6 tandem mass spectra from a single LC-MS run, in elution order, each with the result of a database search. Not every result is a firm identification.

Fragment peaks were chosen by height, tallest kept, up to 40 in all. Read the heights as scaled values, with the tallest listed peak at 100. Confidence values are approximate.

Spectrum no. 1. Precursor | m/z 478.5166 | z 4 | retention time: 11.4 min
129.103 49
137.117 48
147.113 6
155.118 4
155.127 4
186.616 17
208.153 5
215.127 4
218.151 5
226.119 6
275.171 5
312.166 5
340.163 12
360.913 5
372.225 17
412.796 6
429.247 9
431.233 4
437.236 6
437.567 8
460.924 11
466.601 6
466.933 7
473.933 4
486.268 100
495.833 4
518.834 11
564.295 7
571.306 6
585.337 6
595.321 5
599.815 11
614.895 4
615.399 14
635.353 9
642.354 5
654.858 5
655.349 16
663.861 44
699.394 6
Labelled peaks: {"y1": 147.113, "y2": 218.151, "y3": 275.171, "y4": 372.225, "y4(2+)": 186.616, "y5": 429.247, "y5(2+)": 215.127, "y6": 486.268, "y7": 585.337, "y14(2+)": 571.306, "y16(2+)": 699.394, "y16(3+)": 466.601, "b6": 642.354, "b13(2+)": 635.353, "b14(2+)": 663.861, "y1-H2O": 129.103, "b14-H2O(2+)": 654.858, "b14-NH3(2+)": 655.349, "internal PGA": 226.119, "y16(3+)+i": 466.933}
Assignment: KAAENKKKEAGGGGVGGPGAK
Probability correct: 99%

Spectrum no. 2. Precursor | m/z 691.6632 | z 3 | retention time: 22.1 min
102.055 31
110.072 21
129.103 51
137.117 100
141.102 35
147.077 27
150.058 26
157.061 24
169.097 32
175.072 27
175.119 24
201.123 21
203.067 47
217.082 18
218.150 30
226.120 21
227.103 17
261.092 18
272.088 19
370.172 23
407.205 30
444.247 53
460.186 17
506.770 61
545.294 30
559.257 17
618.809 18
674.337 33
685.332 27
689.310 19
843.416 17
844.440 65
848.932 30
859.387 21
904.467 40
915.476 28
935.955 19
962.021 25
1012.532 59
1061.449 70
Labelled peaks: {"y2": 218.150, "y4": 444.247, "y5": 545.294, "y6": 674.337, "y8": 844.440, "y9": 915.476, "y10": 1012.532, "y10(2+)": 506.770, "y16(2+)": 848.932, "y18(2+)": 935.955, "b2": 203.067, "b10": 1061.449, "y1-H2O": 129.103, "y2-NH3": 201.123, "b3-H2O": 272.088, "a2": 175.072, "internal PA-CO": 141.102, "internal PA": 169.097, "internal SE": 217.082, "internal PAG": 226.120, "internal EP": 227.103, "internal PTRNSE": 685.332, "immonium E": 102.055}
Assignment: SDSSPTRNSEPAGLETPEAK
Probability correct: 90%

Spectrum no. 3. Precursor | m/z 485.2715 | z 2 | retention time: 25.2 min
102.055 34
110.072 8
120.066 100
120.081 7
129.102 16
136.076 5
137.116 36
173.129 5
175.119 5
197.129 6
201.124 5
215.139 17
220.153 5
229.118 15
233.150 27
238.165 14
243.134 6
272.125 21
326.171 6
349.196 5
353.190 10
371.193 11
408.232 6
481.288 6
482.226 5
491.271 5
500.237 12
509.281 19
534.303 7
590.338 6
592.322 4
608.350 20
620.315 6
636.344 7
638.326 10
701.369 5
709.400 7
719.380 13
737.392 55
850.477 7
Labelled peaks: {"y1": 120.066, "y2": 233.150, "b5": 608.350, "b6": 737.392, "b7": 850.477, "y1-H2O": 102.055, "y2-H2O": 215.139, "b5-H2O": 590.338, "b6-H2O": 719.380, "a6": 709.400, "internal TV-CO": 173.129, "internal TV": 201.124, "internal EL": 243.134, "immonium F": 120.081}
Assignment: FITVFELT
Probability correct: 85%

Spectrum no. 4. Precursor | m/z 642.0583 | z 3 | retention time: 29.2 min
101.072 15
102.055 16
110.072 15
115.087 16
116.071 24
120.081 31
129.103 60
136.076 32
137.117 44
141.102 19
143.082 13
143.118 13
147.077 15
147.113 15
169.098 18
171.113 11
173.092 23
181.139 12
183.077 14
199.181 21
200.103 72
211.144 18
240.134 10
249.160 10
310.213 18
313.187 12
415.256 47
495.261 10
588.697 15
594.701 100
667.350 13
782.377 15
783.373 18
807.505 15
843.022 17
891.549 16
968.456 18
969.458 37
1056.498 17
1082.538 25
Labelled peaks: {"y1": 147.113, "y16(2+)": 807.505, "y17(2+)": 843.022, "y18(2+)": 891.549, "y18(3+)": 594.701, "b2": 143.082, "b3": 240.134, "y1-H2O": 129.103, "a2": 115.087}
Assignment: AAPAGGDKKVIATKVLGTVK
Probability correct: 60%

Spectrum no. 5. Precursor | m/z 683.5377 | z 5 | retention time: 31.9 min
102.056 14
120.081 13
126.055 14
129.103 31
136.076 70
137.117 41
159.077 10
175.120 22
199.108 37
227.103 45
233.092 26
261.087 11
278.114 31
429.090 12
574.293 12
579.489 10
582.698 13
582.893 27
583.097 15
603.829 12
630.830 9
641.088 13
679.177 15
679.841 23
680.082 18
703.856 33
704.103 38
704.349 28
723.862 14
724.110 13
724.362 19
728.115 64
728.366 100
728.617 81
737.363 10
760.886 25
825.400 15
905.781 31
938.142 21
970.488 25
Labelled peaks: {"y1": 175.120, "y9(2+)": 603.829, "y12(2+)": 760.886, "y13(2+)": 825.400, "y22(3+)": 905.781, "y23(3+)": 938.142, "y24(3+)": 970.488, "b2": 278.114, "b2-NH3": 261.087, "immonium E": 102.056, "immonium F": 120.081, "immonium Y": 136.076}
Assignment: YNPEPPPPRTHYSNIEANESEEVRQFRR at M+1
Probability correct: 90%

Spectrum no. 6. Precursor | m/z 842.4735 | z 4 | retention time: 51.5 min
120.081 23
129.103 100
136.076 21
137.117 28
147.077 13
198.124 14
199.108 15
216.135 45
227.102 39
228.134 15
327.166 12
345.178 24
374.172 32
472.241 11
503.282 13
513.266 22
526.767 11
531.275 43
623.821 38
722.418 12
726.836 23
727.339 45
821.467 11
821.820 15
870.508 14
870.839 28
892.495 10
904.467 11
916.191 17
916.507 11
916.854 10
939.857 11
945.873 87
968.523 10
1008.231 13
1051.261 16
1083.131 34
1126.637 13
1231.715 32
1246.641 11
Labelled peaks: {"y19(2+)": 1083.131, "y19(3+)": 722.418, "y20(2+)": 1126.637, "y22(2+)": 1231.715, "y22(3+)": 821.467, "y23(3+)": 870.508, "b2": 216.135, "b3": 345.178, "b5": 531.275, "b25(3+)": 945.873, "b2-H2O": 198.124, "b2-NH3": 199.108, "b3-H2O": 327.166, "b5-H2O": 513.266, "a5": 503.282, "internal PE": 227.102, "internal PEF": 374.172, "immonium F": 120.081, "y23(3+)+i": 870.839}
Assignment: SKESVPEFPLSPPKKKDLSLEEIQKKLEAA at M+1
Probability correct: 90%

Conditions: The sample originates from Homo sapiens. Fragmentation = HCD.